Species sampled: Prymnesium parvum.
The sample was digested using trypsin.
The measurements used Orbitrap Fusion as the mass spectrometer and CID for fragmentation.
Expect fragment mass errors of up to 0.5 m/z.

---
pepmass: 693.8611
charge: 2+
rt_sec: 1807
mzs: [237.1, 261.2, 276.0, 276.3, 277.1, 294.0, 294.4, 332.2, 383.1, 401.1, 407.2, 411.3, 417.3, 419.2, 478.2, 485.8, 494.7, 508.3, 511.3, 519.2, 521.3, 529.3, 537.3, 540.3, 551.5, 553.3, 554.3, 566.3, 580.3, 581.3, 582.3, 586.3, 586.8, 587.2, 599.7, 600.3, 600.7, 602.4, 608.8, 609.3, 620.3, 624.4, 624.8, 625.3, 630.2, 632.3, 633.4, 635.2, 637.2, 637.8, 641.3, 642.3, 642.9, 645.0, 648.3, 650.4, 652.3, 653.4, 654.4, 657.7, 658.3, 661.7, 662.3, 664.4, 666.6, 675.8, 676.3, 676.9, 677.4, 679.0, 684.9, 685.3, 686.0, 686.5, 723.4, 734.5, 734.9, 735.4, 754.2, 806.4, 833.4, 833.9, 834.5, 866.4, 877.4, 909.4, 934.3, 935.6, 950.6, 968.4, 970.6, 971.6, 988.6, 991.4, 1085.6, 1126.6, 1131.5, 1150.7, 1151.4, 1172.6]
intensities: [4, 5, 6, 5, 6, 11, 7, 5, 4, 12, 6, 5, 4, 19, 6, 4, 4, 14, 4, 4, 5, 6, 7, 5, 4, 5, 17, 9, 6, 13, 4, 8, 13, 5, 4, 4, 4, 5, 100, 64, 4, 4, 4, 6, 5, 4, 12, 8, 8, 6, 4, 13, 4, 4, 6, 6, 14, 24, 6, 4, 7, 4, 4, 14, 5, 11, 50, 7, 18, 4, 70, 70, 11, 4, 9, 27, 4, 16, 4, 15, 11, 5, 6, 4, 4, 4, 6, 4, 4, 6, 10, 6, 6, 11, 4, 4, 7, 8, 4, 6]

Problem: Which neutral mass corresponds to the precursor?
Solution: 1385.708 Da; that is (m/z − 1.00728) times 2.

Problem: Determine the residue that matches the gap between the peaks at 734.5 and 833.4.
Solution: That is a gap of 98.9, so it matches valine (V) (residue mass 99.1).

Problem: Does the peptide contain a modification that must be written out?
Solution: No, nothing to report.

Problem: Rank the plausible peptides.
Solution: LTSDHVTTISAGGK
Assignment confidence: high

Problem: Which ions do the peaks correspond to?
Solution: 685.3 prec-18^2+; 734.5 y8; 653.4 b6; 419.2 y5; 554.3 b5; 586.8 y12^2+; 633.4 y7; 833.4 y9; 970.6 y10; 635.2 b6-18; 654.4 b6 isotope; 971.6 y10 isotope; 1172.6 y12; 625.3 a6; 261.2 y3; 332.2 y4; 950.6 b9-18; 1085.6 y11; 417.3 b4; 1126.6 b11

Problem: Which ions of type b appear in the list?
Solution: b4, b5, b6 and b11.

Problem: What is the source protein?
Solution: fumarate hydratase (AB1Y20_002565, A0AB34J9P3), residues 46 to 59.